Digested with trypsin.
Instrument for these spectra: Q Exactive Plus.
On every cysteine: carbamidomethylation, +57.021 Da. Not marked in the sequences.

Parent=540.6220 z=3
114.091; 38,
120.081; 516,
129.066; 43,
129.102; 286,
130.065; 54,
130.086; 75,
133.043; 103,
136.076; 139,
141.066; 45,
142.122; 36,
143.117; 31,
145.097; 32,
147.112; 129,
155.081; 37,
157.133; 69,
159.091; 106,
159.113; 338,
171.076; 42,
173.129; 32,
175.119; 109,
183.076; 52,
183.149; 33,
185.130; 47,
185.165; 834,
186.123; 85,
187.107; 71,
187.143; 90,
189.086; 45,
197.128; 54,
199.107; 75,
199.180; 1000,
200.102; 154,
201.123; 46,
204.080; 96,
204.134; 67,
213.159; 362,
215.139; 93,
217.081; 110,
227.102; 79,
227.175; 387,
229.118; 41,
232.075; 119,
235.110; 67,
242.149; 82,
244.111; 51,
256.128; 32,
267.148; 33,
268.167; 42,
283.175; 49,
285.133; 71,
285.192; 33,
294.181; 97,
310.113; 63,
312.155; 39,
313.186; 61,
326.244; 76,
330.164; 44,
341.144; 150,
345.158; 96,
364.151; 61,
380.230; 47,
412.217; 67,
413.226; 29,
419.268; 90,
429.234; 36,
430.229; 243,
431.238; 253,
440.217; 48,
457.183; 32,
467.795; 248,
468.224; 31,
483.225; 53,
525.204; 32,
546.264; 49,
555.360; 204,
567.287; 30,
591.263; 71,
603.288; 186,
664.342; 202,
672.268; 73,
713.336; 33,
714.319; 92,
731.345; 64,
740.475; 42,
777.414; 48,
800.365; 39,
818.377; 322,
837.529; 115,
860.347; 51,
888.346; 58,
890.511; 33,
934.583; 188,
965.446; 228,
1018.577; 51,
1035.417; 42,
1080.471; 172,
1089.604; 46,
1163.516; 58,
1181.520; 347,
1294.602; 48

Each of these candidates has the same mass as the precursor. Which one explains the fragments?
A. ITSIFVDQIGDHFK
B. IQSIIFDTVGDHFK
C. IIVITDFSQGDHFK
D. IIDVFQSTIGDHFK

IIVITDFSQGDHFK (C). Ion types: b and y; matched: 6 for A, 7 for B, 15 for C and 6 for D.

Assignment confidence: 0.99
Fragment assignments: 120.081: imm F, 129.102: y(1)-H2O, 130.086: y(1)-NH3, 147.112: y(1), 199.180: a(2), 227.175: b(2), 294.181: y(2), 310.113: GDH internal, 312.155: ITD-H2O internal, 326.244: b(3), 330.164: ITD internal, 364.151: TDF internal, 413.226: y(3)-H2O, 429.234: VITD internal, 431.238: y(3), 457.183: GDHF internal, 483.225: y(8)^2, 546.264: y(4), 591.263: y(10)^2, 603.288: y(5), 713.336: y(6)-H2O, 714.319: y(6)-NH3, 731.345: y(6), 800.365: y(7)-H2O, 818.377: y(7), 965.446: y(8), 1080.471: y(9), 1163.516: y(10)-H2O, 1181.520: y(10), 1294.602: y(11)
Further peaks fit a co-eluting peptide: AQIGWVEPENVPPGKPGLLR/4 at m/z 540.05, with 175.119: y(1), 200.102: b(2), 313.186: b(3), 555.360: y(5), 740.475: y(7), 837.529: y(8), 934.583: y(9)